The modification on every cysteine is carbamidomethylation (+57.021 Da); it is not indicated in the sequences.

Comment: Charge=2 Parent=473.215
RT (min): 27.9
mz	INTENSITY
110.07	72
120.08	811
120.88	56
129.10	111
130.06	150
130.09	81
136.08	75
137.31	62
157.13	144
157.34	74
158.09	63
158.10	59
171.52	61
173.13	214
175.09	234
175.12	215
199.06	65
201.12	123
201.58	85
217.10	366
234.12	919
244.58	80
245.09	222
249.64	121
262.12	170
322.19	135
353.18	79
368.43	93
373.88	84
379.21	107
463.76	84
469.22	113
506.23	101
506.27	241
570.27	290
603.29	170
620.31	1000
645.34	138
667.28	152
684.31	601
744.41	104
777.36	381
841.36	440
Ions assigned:
m/z 120.08: imm(F)
m/z 158.09: y1-NH3
m/z 175.12: y1
m/z 234.12: a2
m/z 245.09: b2-NH3
m/z 262.12: b2
m/z 322.19: y2
m/z 469.22: y3
m/z 506.27: y4-CH4SO
m/z 570.27: y4
m/z 620.31: y5-CH4SO
m/z 667.28: y5-NH3
m/z 684.31: y5
Peptide: NFNTM[Oxidation]FR - 0.99
Calculated mass: 944.4174 Da
Bond coverage: 5 of 6
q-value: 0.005
Protein: Hypothetical lipoprotein (Fjoh_5006, A5F9W8)
Protein positions: 253-259
Observed mass: 944.415 Da
Residues the ladder does not order: N1-F2

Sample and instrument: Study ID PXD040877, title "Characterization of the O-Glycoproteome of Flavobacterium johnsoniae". Organism: Flavobacterium johnsoniae UW101. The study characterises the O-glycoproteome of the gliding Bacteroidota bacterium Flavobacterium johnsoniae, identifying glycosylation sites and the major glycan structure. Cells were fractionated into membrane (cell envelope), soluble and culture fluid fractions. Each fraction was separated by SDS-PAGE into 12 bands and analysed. Sample conditions: strain: UW101; extract: SDS-PAGE gel bands, trypsin digest. Protein cleavage by trypsin. Which instrument? Orbitrap Fusion Lumos.